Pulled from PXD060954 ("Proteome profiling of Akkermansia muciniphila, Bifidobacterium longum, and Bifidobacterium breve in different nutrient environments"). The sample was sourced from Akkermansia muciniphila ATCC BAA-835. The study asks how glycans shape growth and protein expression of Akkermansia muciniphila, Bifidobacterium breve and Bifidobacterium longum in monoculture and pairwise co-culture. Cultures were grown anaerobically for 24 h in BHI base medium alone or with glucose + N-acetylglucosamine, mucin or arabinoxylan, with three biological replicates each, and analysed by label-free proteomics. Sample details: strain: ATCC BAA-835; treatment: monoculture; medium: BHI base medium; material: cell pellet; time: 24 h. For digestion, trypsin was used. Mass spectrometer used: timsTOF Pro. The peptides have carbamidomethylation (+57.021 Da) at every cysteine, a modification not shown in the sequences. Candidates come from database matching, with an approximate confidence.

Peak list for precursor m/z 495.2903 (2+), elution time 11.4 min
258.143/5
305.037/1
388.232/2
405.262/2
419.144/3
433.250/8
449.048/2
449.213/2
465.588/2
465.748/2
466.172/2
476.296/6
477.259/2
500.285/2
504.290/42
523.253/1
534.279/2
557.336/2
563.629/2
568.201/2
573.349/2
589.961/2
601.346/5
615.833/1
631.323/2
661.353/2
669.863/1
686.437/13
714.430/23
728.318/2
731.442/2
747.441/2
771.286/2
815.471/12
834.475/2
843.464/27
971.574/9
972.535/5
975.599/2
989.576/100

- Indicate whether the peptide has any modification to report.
  No reportable modification.

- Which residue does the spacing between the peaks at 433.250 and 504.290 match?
  Observed difference: 71.040. Matching residue: alanine (A). Residue mass: 71.037.

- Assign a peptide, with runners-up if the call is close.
  RYLAPLEK
Assignment confidence: fairly confident
Other contenders: nothing close

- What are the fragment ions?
  989.58 is p; 504.29 is b4; 843.46 is b7; 714.43 is b6; 686.44 is a6; 815.47 is y7-H2O; 433.25 is b3; 476.30 is a4; 601.35 is b5; 258.14 is y2-H2O; 557.34 is y5; 405.26 is a3; 573.35 is a5

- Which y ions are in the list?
  y5.

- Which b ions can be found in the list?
  b3, b4, b5, b6 and b7.

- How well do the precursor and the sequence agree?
  Using the theoretical m/z of 495.2926, one obtains an error of -4.6 ppm.

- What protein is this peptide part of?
  Sel1 domain protein repeat-containing protein (Amuc_2163, B2UPU2), residues 167 to 174.